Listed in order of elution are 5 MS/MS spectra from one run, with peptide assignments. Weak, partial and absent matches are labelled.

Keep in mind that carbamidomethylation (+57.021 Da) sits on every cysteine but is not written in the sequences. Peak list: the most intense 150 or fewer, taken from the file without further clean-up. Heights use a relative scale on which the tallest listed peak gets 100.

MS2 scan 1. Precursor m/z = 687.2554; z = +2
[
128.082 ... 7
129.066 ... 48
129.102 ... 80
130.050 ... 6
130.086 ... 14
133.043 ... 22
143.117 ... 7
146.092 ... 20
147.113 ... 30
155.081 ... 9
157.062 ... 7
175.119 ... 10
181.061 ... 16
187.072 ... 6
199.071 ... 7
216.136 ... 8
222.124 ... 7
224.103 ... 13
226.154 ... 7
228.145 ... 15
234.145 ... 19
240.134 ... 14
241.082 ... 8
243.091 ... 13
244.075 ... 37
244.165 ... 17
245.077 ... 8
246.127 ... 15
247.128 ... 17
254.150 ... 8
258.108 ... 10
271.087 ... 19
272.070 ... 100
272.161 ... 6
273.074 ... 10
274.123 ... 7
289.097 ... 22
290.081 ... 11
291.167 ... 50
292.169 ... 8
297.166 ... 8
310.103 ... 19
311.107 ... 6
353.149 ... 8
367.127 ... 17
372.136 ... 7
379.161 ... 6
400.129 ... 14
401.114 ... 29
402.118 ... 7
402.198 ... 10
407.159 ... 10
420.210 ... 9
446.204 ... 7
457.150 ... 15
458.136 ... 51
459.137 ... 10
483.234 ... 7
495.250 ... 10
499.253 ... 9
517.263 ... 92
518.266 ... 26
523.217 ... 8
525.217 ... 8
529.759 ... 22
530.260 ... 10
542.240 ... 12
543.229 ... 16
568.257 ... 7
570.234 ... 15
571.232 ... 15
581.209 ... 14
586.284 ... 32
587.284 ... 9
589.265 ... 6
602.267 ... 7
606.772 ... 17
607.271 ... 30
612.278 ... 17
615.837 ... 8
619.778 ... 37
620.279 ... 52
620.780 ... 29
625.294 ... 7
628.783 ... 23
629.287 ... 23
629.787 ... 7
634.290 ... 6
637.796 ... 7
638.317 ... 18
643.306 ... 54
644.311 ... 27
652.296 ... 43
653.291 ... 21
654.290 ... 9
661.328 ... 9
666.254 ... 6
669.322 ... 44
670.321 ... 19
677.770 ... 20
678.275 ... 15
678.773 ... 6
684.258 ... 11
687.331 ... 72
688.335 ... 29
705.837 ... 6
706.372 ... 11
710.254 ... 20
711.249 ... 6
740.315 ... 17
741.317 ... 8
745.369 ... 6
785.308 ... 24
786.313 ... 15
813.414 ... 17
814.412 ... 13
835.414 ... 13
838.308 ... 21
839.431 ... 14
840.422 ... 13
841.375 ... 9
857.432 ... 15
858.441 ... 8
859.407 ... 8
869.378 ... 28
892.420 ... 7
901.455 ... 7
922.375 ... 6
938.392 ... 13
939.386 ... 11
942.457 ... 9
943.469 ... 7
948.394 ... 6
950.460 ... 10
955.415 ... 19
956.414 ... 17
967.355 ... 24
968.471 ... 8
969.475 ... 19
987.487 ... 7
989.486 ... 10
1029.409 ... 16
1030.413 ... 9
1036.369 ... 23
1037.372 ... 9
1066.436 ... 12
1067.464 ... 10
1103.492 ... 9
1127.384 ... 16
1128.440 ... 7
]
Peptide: RAS(ph)GEEQECLD, probability 90%
Ion assignments: 133.043 -> C(cam) immonium, 228.145 -> b2, 247.128 -> y2, 297.166 -> b3-H3PO4, 407.159 -> y3, 483.234 -> b5-H3PO4, 581.209 -> b5, 612.278 -> b6-H3PO4, 710.254 -> b6, 838.308 -> b7, 869.378 -> b8-H3PO4, 967.355 -> b8, 1029.409 -> b9-H3PO4, 1030.413 -> b9-H3PO4 isotope, 1127.384 -> b9

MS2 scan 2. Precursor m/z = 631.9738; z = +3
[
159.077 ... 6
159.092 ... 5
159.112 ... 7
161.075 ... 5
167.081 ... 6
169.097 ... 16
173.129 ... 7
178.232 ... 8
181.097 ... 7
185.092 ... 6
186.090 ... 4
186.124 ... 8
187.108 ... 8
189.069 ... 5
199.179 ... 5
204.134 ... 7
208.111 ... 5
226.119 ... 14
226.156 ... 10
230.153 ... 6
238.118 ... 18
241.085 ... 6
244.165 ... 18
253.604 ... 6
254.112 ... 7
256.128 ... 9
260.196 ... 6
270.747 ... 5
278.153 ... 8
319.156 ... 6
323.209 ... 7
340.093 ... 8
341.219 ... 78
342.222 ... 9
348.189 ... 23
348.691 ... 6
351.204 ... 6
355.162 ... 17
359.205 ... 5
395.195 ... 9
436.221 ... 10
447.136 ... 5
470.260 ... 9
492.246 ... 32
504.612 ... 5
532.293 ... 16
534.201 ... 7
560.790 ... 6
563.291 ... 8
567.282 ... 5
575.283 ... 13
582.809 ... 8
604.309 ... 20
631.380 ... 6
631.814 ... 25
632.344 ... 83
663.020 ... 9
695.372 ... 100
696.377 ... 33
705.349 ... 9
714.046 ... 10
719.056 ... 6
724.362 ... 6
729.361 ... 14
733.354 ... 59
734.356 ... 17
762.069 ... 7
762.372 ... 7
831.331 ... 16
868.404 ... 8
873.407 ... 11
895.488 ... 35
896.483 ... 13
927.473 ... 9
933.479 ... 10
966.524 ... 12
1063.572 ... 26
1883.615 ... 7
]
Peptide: SAT(ph)PPPAEPASLPQEPPK, probability 90% / S(ph)ATPPPAEPASLPQEPPK, probability 10%
Same sequence; the site is what is uncertain.
Ion assignments under the best match: 159.077 -> b2, 169.097 -> internal PA, 226.119 -> internal PQ, 226.156 -> y2-H2O, 238.118 -> internal PAS-H2O, 244.165 -> y2, 256.128 -> internal PAS, 323.209 -> y3-H2O, 340.093 -> b3, 341.219 -> y3, 342.222 -> y3 isotope, 348.189 -> y6++, 348.691 -> y6++ isotope, 355.162 -> internal PQE, 395.195 -> internal PPAE, 436.221 -> b5-H3PO4, 470.260 -> y4, 492.246 -> internal PPPAE, 532.293 -> y10++, 534.201 -> b5, 604.309 -> b7-H3PO4, 695.372 -> y6, 696.377 -> y6 isotope, 733.354 -> b8-H3PO4, 734.356 -> b8-H3PO4 isotope, 831.331 -> b8, 895.488 -> y8, 896.483 -> y8 isotope, 966.524 -> y9, 1063.572 -> y10

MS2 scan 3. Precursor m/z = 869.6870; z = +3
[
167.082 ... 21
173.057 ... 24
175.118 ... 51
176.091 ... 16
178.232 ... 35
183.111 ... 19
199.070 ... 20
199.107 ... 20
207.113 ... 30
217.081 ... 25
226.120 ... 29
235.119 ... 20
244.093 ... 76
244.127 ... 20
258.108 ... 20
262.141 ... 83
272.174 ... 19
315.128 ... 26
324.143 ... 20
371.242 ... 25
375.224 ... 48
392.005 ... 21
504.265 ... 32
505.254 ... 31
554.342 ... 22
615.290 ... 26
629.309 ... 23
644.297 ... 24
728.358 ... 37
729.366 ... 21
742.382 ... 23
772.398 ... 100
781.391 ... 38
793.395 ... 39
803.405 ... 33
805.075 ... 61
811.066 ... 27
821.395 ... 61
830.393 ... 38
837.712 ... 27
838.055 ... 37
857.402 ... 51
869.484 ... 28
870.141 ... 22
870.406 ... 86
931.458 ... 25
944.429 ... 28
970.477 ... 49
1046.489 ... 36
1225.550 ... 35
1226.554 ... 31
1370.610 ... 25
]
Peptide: GDAAGDKLELSEDS(ph)PNS(ph)EQELDK, probability 75% / GDAAGDKLELS(ph)EDSPNS(ph)EQELDK, probability 20%
Same sequence; the site is what is uncertain.
Ion assignments under the best match: 173.057 -> b2, 244.093 -> b3, 244.127 -> y2-H2O, 258.108 -> internal DAA, 262.141 -> y2, 315.128 -> b4, 375.224 -> y3, 504.265 -> y4, 615.290 -> y5-NH3, 728.358 -> b8, 729.366 -> b8 isotope, 830.393 -> y7-H3PO4, 857.402 -> b9, 944.429 -> y8-H3PO4, 970.477 -> b10, 1370.610 -> b14-H3PO4

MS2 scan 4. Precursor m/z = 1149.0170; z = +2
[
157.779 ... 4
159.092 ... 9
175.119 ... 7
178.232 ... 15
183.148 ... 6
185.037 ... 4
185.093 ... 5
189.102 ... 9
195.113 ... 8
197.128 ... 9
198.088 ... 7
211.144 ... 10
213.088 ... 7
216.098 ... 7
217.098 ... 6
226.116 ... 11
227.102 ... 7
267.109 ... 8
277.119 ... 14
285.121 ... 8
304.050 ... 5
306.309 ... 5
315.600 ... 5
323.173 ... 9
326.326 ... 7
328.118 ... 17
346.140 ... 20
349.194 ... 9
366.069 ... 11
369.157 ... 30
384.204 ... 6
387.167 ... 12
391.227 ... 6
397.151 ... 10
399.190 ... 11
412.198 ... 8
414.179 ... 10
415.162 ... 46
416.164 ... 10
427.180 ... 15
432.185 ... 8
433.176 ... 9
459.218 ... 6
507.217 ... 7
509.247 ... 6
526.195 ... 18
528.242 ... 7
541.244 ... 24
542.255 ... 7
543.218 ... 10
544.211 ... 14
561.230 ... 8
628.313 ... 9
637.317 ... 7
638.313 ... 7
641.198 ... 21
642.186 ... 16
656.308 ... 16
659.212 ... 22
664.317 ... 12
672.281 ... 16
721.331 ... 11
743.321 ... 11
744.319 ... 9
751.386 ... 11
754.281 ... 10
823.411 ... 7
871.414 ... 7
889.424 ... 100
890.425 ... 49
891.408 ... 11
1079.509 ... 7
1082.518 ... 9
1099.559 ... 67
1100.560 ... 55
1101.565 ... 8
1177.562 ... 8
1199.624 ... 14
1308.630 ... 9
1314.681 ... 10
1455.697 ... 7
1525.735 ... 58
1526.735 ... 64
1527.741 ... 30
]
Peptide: QSS(ph)FEIPDDVPLPAGWEMAK, probability 85% / QS(ph)SFEIPDDVPLPAGWEMAK, probability 15%
Same sequence; the site is what is uncertain.
Ion assignments under the best match: 159.092 -> W immonium, 198.088 -> b2-H2O, 216.098 -> b2, 285.121 -> b3-H3PO4, 349.194 -> y3, 366.069 -> b3-NH3, 412.198 -> internal PAGW, 427.180 -> internal PDDV, 432.185 -> b4-H3PO4, 541.244 -> internal PAGWE, 561.230 -> b5-H3PO4, 637.317 -> internal PDDVPL, 641.198 -> b5-H2O, 642.186 -> b5-NH3, 659.212 -> b5, 664.317 -> y5, 672.281 -> internal PAGWEM, 721.331 -> y6, 754.281 -> b6-H2O, 871.414 -> y8-H2O, 889.424 -> y8, 890.425 -> y8 isotope, 1082.518 -> y10-NH3, 1099.559 -> y10, 1100.560 -> y10 isotope, 1101.565 -> y10 2nd isotope, 1525.735 -> y14, 1526.735 -> y14 isotope, 1527.741 -> y14 2nd isotope

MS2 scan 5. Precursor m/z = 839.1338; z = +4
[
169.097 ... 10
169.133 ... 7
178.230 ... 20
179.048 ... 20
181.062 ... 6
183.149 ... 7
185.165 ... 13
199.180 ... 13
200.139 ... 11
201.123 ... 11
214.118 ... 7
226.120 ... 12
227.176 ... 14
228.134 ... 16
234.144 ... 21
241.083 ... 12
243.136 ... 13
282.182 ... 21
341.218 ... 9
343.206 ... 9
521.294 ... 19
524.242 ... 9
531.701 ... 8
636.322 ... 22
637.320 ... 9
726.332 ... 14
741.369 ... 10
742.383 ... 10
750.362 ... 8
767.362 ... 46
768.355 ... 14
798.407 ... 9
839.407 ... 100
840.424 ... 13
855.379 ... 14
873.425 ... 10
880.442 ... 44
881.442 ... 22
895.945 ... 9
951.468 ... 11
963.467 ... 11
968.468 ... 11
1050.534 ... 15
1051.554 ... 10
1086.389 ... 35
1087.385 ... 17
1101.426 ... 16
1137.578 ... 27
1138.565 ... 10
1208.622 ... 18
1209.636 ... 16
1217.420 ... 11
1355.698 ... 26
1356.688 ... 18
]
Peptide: TTTS(ph)EELEDMLESGNPAIFASGIIMDSSISK, probability 35% / TT(ph)TSEELEDMLESGNPAIFASGIIMDSSISK, probability 20% / T(ph)TTSEELEDMLESGNPAIFASGIIMDSSISK, probability 15% / TTT(ph)SEELEDMLESGNPAIFASGIIMDSSISK, probability 15%
Same sequence; the site is what is uncertain.
Ion assignments under the best match: 169.097 -> internal PA, 199.180 -> internal II-CO, 201.123 -> internal SI, 227.176 -> internal II, 234.144 -> y2, 243.136 -> internal EL, 282.182 -> internal PAI, 521.294 -> y5, 636.322 -> y6, 637.320 -> y6 isotope, 767.362 -> y7, 880.442 -> y8, 881.442 -> y8 isotope, 895.945 -> y18-NH3++, 1050.534 -> y10, 1086.389 -> b9, 1087.385 -> b9 isotope, 1137.578 -> y11, 1208.622 -> y12, 1209.636 -> y12 isotope, 1217.420 -> b10, 1355.698 -> y13

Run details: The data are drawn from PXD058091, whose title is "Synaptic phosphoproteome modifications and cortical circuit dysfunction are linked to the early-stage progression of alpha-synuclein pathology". Origin (species): Mus musculus. Sample conditions: strain: C57; material: sensorimotor cortex homogenate; treatment: monomeric alpha-synuclein (control); time: 3 months post-injection; extract: phosphopeptide enrichment (PolyMAC). Proteins were digested with trypsin. Instrument and fragmentation method: Orbitrap Fusion Lumos, HCD.